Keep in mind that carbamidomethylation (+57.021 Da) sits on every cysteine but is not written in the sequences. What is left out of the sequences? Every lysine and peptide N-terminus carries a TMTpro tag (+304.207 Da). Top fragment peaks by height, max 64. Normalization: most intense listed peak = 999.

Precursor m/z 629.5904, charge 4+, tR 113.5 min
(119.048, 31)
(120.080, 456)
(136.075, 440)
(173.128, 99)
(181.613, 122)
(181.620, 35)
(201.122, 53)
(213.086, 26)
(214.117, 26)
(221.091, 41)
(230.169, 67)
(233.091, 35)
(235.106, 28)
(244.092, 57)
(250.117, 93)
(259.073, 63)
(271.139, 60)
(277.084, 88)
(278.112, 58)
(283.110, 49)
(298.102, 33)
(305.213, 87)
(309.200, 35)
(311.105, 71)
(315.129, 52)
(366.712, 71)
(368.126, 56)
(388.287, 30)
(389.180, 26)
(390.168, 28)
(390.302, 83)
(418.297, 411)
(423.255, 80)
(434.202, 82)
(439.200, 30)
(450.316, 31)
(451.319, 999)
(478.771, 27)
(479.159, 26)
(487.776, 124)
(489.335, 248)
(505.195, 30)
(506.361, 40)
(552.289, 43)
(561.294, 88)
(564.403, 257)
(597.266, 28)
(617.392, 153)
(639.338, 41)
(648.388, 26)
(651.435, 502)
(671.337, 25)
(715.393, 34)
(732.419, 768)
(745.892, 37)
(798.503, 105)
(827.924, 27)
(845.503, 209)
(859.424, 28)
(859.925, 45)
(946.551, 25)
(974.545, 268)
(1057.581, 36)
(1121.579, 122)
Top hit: IAQDLEM[Oxidation]YGVNYFSIK - near certain, 99%
Modifications: oxidation on M7
Theoretical neutral mass: 2514.3325 Da
Mass error: -0.0 ppm
Explained intensity: 83%
Cleavages seen: 11 of 15
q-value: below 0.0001
Protein's organism: Homo sapiens
Observed mass: 2514.332 Da
Order not fixed by the main ion series: Y8-Y12
Explained peaks: 120.080 = immonium F, 136.075 = immonium Y, 173.128 = int SI-CO, 201.122 = int SI, 214.117 = int VN, 221.091 = int YG, 235.106 = int FS, 244.092 = int QD, 250.117 = int NY-CO, 259.073 = int EM[Oxidation]-H2O, 271.139 = int GVN, 277.084 = int EM[Oxidation], 278.112 = int NY, 283.110 = int M[Oxidation]Y-CO, 305.213 = cleaved tag, 311.105 = int M[Oxidation]Y, 315.129 = int AQD, 368.126 = int M[Oxidation]YG, 390.168 = int LEM[Oxidation], 390.302 = a1+, 418.297 = b1+, 434.202 = int YGVN, 451.319 = y1+, 489.335 = b2+, 505.195 = int DLEM[Oxidation], 564.403 = y2+, 617.392 = b3+, 651.435 = y3+, 715.393 = b4-NH3+, 732.419 = b4+, 798.503 = y4+, 845.503 = b5+, 946.551 = a6+, 974.545 = b6+, 1057.581 = b7-CH4SO+, 1121.579 = b7+

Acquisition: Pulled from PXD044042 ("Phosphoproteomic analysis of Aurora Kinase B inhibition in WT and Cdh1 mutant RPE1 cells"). organism=Homo sapiens. Sample details: strain: RPE1; material: cells; tmt mix: wild type and Cdh1 mutant, barasertib and untreated. The digesting enzyme was trypsin. The measurements used Orbitrap Eclipse as the mass spectrometer and HCD for fragmentation.